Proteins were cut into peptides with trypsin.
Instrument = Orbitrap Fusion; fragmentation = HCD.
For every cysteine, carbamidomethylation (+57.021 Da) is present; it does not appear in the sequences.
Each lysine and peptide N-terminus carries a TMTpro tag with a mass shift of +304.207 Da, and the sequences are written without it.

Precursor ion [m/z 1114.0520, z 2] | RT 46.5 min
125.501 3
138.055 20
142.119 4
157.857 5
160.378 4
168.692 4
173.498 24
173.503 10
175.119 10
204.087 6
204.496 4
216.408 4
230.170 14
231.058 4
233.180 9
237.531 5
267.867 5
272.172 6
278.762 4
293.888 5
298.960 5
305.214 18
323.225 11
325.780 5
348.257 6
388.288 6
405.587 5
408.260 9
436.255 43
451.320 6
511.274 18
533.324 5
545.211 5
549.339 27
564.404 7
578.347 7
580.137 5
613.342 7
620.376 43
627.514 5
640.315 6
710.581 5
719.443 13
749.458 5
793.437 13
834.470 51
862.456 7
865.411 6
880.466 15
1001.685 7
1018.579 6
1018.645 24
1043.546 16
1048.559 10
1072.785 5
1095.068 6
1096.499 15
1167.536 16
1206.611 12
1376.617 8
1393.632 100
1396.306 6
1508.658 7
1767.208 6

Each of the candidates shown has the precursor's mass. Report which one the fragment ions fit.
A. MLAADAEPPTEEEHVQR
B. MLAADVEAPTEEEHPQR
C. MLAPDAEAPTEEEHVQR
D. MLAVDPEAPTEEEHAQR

D
Matched b and y ions per candidate: 4 for A, 4 for B, 4 for C and 12 for D.

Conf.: secure, 99%
Marked peaks:
m/z 175.119: y1
m/z 305.214: whole tag
m/z 408.260: a1
m/z 436.255: b1
m/z 511.274: y4
m/z 549.339: b2
m/z 620.376: b3
m/z 640.315: y5
m/z 719.443: b4
m/z 834.470: b5
m/z 1096.499: y9
m/z 1167.536: y10
m/z 1376.617: y12-NH3
m/z 1393.632: y12
m/z 1508.658: y13